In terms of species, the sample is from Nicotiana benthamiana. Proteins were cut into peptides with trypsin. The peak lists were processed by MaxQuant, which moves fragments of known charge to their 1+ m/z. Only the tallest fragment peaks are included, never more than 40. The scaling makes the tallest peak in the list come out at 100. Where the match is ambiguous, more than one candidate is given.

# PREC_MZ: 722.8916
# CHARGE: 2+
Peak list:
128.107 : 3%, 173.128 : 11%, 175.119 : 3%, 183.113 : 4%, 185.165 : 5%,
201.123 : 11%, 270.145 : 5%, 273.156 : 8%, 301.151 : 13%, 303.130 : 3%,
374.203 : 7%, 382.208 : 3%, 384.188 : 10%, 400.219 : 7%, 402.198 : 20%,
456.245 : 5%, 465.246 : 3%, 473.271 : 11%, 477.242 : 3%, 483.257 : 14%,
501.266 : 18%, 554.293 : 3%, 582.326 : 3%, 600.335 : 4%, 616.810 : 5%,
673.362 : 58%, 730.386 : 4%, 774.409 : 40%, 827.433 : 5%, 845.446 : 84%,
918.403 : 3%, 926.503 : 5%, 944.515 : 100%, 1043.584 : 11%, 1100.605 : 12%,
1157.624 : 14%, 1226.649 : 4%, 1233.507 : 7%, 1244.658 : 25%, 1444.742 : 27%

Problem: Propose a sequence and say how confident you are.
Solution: VTSGGVVATPVTNSR (very strong, 99%)

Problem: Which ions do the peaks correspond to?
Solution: 173.128 a2 | 175.119 y1 | 183.113 b2-H2O | 201.123 b2 | 270.145 b3-H2O | 301.151 internal SGGV | 303.130 internal TNS | 374.203 a5 | 384.188 b5-H2O | 402.198 b5 | 473.271 a6 | 477.242 y4 | 483.257 b6-H2O | 501.266 b6 | 582.326 b7-H2O | 600.335 b7 | 673.362 y6 | 774.409 y7 | 827.433 y8-H2O | 845.446 y8 | 926.503 y9-H2O | 944.515 y9 | 1043.584 y10 | 1100.605 y11 | 1157.624 y12 | 1226.649 y13-H2O | 1244.658 y13

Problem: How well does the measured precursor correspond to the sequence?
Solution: Calculated m/z 722.8914 implies an error of +0.3 ppm.